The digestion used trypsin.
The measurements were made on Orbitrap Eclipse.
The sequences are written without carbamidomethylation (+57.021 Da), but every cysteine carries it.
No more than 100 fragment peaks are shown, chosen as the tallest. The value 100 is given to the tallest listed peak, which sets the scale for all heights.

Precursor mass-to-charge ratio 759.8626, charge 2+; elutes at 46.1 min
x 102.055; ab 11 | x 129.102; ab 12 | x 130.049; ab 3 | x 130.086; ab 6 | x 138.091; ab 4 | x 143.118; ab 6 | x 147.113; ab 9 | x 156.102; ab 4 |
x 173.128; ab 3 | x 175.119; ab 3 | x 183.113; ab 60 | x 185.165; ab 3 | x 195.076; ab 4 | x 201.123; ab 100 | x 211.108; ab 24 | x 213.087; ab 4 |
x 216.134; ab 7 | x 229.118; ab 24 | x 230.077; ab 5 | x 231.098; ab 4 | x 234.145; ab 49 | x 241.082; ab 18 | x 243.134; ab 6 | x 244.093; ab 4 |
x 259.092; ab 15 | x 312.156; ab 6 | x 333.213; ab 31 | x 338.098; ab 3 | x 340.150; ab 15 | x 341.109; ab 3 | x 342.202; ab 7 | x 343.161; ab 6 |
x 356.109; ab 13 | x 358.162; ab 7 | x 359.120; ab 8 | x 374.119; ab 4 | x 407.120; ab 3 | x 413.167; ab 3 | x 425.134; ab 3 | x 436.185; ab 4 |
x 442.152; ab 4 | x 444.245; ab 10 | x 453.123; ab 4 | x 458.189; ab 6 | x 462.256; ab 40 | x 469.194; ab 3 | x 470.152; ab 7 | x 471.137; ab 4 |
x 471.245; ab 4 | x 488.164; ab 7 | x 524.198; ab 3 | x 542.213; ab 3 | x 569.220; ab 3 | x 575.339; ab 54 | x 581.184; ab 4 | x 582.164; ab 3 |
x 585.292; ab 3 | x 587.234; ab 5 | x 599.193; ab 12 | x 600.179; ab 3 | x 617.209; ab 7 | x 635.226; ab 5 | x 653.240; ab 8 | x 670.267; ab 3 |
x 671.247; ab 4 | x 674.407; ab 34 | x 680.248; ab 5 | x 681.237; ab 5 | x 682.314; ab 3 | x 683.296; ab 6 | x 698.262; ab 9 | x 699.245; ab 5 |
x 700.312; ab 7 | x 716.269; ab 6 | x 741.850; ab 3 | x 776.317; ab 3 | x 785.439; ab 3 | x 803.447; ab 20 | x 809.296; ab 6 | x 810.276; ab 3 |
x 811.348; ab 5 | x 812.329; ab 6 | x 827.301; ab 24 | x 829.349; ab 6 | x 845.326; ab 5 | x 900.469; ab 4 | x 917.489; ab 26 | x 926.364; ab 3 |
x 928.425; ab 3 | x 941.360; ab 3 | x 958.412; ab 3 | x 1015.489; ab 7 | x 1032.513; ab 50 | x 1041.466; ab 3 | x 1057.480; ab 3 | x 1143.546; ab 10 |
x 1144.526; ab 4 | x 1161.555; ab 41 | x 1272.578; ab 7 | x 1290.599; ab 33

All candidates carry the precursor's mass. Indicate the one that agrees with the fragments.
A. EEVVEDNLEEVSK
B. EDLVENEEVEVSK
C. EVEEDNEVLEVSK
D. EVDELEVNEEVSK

(C)
Ion types: b and y; matched: 9 for A, 10 for B, 16 for C and 8 for D.

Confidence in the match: near certain, 99%
Identified fragments:
- 201.123: a2
- 575.339: y5
- 1032.513: y9
- 234.145: y2
- 1161.555: y10
- 462.256: y4
- 674.407: y6
- 1290.599: y11
- 333.213: y3
- 917.489: y8
- 211.108: b2-H2O
- 229.118: b2
- 827.301: b7-H2O
- 803.447: y7
- 241.082: internal-EE-H2O
- 340.150: b3-H2O
- 259.092: internal-EE
- 356.109: internal-EED-H2O
- 129.102: y1-H2O
- 102.055: a1
- 1143.546: y10-H2O
- 444.245: y4-H2O
- 698.262: b6-H2O
- 147.113: y1
- 359.120: internal-EDN
- 216.134: y2-H2O
- 1272.578: y11-H2O
- 1015.489: y9-NH3
- 488.164: internal-EEDN
- 342.202: internal-EVL
- 358.162: b3
- 458.189: internal-DNEV
- 343.161: internal-NEV
- 130.086: y1-NH3
- 243.134: internal-LE
- 716.269: b6
- 699.245: b6-NH3
- 230.077: internal-DN
- 845.326: b7
- 1144.526: y10-NH3
- 374.119: internal-EED
- 471.245: internal-EVLE
- 231.098: internal-EE-CO
- 900.469: y8-NH3
- 244.093: internal-NE
- 1057.480: b9
- 785.439: y7-H2O
- 341.109: internal-EDN-H2O
- 926.364: b8-H2O
- 469.194: b4-H2O